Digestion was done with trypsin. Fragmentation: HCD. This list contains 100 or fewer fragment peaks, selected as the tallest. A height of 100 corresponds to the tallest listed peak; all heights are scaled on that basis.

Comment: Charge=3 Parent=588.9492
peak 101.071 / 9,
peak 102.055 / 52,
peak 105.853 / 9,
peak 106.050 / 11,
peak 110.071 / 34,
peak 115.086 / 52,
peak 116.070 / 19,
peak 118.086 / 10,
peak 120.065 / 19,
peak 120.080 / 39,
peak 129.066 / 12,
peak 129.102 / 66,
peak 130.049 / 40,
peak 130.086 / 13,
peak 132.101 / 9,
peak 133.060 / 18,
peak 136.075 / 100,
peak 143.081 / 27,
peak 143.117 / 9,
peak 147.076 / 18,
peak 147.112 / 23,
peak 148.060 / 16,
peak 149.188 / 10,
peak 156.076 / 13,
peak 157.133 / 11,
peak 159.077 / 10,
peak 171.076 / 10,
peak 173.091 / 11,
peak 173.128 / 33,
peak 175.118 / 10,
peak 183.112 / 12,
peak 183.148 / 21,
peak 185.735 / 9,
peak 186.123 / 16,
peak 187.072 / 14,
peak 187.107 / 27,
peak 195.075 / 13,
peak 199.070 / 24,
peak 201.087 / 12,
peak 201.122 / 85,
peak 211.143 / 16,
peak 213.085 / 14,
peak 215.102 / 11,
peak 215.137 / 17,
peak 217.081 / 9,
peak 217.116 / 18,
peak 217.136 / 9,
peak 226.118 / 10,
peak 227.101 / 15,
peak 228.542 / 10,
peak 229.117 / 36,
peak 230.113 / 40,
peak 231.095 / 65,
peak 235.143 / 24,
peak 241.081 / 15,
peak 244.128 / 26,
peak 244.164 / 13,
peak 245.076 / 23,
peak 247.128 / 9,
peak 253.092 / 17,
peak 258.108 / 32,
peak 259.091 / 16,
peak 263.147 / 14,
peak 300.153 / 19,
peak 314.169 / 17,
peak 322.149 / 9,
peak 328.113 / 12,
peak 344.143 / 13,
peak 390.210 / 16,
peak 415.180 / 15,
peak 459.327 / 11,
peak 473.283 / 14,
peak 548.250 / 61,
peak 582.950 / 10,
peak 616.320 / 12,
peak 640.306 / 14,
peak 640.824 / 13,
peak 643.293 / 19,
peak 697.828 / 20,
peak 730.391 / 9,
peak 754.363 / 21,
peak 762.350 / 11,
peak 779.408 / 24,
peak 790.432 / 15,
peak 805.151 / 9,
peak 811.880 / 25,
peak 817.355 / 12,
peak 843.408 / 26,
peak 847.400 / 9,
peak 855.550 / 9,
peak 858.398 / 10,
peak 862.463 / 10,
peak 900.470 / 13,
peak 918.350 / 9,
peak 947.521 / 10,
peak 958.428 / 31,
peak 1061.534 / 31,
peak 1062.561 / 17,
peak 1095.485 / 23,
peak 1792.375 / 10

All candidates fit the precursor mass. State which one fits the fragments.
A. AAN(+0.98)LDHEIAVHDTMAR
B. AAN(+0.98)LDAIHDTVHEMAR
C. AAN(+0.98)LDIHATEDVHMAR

(B)
b and y ion matches: 8 for A, 14 for B and 9 for C.

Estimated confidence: secure, 99%
Marked peaks: 102.055 imm E; 110.071 imm H; 115.086 a2; 143.081 b2; 175.118 y1; 230.113 a3; 241.081 b3-NH3; 258.108 b3; 300.153 internal AN(+0.98)L; 322.149 y5^2; 344.143 internal N(+0.98)LD; 415.180 internal AN(+0.98)LD; 548.250 y9^2; 582.950 p-H2O^3; 640.306 y11^2; 643.293 y5; 697.828 y12^2; 754.363 y13^2; 811.880 y14^2; 843.408 y7; 847.400 y15^2; 958.428 y8; 1095.485 y9